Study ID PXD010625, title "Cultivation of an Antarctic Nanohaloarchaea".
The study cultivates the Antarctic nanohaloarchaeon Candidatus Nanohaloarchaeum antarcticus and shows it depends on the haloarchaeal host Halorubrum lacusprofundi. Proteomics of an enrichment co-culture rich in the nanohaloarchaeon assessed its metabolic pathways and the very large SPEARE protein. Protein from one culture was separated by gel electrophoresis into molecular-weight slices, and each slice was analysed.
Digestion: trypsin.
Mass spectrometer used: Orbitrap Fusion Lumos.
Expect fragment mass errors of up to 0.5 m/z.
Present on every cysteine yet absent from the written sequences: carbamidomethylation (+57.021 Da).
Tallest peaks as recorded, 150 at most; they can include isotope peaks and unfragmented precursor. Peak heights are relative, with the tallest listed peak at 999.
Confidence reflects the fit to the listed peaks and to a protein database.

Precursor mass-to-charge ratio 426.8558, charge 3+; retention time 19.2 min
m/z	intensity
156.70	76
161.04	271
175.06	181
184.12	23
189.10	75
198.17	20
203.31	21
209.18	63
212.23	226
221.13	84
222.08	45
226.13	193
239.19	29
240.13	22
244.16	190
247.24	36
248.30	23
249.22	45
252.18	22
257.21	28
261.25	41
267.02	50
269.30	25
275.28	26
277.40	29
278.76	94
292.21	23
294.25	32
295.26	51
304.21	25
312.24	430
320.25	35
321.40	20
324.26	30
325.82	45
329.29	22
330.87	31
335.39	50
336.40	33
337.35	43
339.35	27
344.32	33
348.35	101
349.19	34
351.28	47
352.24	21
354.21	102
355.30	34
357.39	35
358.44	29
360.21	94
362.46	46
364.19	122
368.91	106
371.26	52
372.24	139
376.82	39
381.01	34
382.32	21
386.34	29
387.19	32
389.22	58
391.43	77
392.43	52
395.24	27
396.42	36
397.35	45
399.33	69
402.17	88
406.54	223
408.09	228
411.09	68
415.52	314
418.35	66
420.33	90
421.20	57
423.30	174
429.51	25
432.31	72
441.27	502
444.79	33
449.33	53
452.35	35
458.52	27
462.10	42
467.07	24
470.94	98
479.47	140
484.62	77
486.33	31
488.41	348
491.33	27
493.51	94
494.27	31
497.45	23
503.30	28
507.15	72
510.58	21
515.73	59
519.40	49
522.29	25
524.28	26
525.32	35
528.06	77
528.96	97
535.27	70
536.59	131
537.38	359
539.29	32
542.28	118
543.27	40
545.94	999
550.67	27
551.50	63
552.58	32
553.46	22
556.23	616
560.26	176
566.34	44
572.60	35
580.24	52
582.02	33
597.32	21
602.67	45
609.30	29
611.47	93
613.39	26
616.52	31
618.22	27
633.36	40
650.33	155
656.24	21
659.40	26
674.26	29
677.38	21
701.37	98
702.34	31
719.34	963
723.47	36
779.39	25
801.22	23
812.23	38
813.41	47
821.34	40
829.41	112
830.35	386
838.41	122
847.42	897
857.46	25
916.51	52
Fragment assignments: 161.04: a_2 | 175.06: y_1 | 189.10: b_2 | 221.13: y_3++ | 278.76: y_4++ | 304.21: b_3 | 312.24: y_2 | 360.21: y_5++ | 368.91: b_9+++ | 408.09: y_9+++ | 423.30: y_3-H2O | 432.31: b_4 | 441.27: y_3 | 488.41: y_7++ | 542.28: b_5-H2O | 545.94: y_8++ | 556.23: y_4 | 560.26: b_5 | 611.47: y_9++ | 701.37: y_5-H2O | 719.34: y_5 | 829.41: y_6-H2O | 838.41: b_7 | 847.42: y_6
Best candidate: GMDKQYDEHR, probability 0.99
PTMs: none; Calculated mass: 1277.5459 Da; Error: -0.2 ppm; Explained intensity: 49%; Measured neutral mass: 1277.546 Da; Termini: one end was not made by the enzyme